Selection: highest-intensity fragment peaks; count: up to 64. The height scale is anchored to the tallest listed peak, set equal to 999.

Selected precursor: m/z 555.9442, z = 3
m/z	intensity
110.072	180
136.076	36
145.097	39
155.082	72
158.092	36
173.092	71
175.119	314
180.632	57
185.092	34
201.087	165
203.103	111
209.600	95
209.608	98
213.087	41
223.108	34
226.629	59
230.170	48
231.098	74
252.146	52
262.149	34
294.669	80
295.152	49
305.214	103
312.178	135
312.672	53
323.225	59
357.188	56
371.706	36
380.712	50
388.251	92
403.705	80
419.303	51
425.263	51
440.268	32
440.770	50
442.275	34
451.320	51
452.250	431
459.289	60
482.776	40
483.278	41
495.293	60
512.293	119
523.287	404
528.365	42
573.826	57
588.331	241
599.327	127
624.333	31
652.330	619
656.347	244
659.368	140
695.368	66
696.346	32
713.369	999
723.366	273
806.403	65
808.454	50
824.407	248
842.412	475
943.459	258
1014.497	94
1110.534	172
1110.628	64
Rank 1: [TMTpro]-M[Oxidation]AEATEGGSSLHR
Certainty: confident
PTMs: a TMTpro tag on the N-terminus and oxidation on M1
Theoretical neutral mass: 1664.8113 Da
Precursor error: -0.3 ppm
Share of listed intensity explained: 79%
Cleavages seen: 12 of 12
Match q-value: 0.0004
Protein match: Microtubule-associated protein (MAP4, A0A9F5IVT9)
Protein positions: 1091-1103
Species: Python bivittatus
Measured neutral mass: 1664.811 Da
Residues the ladder does not order: none
Explained peaks: 110.07 (immonium H) | 145.10 (AT-CO internal) | 155.08 (AT-H2O internal) | 158.09 (y1-NH3) | 173.09 (AT internal) | 175.12 (y1) | 201.09 (AE internal) | 203.10 (TE-CO internal) | 213.09 (TE-H2O internal) | 231.10 (TE internal) | 295.15 (y2-NH3) | 305.21 (whole tag) | 312.18 (y2) | 357.19 (y7++) | 425.26 (y3) | 452.25 (b1) | 459.29 (b2-CH4SO) | 495.29 (a2) | 512.29 (y4) | 523.29 (b2) | 588.33 (b3-CH4SO) | 599.33 (y5) | 624.33 (a3) | 652.33 (b3) | 656.35 (y6) | 659.37 (b4-CH4SO) | 695.37 (a4) | 696.35 (y7-NH3) | 713.37 (y7) | 723.37 (b4) | 806.40 (b5-H2O) | 824.41 (b5) | 842.41 (y8) | 943.46 (y9) | 1014.50 (y10)

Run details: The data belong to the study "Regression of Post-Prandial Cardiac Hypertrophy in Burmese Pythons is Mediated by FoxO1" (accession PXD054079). The sample under study is from Python bivittatus. Sample conditions: material: heart ventricle tissue; mixed: pooled feeding timepoints (TMT multiplex). For digestion, trypsin was used. Tandem mass spectra were obtained on Q Exactive HF-X. Where isotope peaks gave a fragment's charge, it was converted to its singly charged m/z.